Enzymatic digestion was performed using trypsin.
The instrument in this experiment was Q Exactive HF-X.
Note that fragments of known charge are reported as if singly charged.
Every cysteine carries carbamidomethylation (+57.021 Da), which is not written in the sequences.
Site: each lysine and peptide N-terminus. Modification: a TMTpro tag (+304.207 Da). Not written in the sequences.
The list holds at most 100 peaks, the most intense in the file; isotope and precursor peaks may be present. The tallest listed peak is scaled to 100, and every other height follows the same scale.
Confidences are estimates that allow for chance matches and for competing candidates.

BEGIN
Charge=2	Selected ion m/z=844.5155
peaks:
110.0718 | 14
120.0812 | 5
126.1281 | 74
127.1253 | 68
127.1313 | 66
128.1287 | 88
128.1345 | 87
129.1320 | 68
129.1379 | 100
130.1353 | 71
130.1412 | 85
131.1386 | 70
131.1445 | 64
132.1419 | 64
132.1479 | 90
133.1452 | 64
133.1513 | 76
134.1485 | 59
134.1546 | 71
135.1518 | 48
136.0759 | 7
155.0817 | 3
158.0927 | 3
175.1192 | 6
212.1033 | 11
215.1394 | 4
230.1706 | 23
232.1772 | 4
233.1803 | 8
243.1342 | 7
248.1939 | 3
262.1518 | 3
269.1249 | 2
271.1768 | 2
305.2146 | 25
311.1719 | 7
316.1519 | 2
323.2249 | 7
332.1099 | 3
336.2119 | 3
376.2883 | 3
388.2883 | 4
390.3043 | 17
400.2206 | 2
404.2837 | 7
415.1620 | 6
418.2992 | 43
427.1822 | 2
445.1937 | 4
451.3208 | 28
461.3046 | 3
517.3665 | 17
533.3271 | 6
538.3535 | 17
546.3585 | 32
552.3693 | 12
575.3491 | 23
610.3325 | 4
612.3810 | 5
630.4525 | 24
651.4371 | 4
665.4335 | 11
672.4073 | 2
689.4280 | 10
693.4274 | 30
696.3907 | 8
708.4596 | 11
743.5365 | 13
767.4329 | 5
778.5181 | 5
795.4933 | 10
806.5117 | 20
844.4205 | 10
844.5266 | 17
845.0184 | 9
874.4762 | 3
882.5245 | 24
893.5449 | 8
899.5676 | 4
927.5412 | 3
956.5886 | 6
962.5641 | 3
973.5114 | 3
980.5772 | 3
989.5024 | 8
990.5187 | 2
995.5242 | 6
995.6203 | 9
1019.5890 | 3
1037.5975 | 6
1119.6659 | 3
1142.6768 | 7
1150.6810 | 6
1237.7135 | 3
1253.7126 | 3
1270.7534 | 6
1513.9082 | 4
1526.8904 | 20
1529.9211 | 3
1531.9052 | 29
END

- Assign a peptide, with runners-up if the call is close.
  LQFISSGLSK
ID confidence: 99%
Also possible: none

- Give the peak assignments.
  - y(1), 451.32
- y(2), 538.35
- y(3), 651.44
- y(4), 708.46
- y(5), 795.49
- y(6), 882.52
- y(8), 1142.68
- b(1), 418.30
- b(2), 546.36
- b(3), 693.43
- b(4), 806.51
- b(5), 893.54
- b(6), 980.58
- b(7), 1037.60
- b(8), 1150.68
- b(9), 1237.71
- y(9)-NH3, 1253.71
- b(6)-H2O, 962.56
- b(7)-H2O, 1019.59
- a(1), 390.30
- a(3), 665.43
- a(4), 778.52
- Imm-F, 120.08
- tag ion, 305.21
- reporter ion, 126.13
- reporter ion, 127.13
- reporter ion, 127.13
- reporter ion, 128.13
- reporter ion, 128.13
- reporter ion, 129.13
- reporter ion, 129.14
- reporter ion, 130.14
- reporter ion, 130.14
- reporter ion, 131.14
- reporter ion, 131.14
- reporter ion, 132.14
- reporter ion, 132.15
- reporter ion, 133.15
- reporter ion, 133.15
- reporter ion, 134.15
- reporter ion, 134.15
- reporter ion, 135.15

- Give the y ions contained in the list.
  y1, y2, y3, y4, y5, y6 and y8.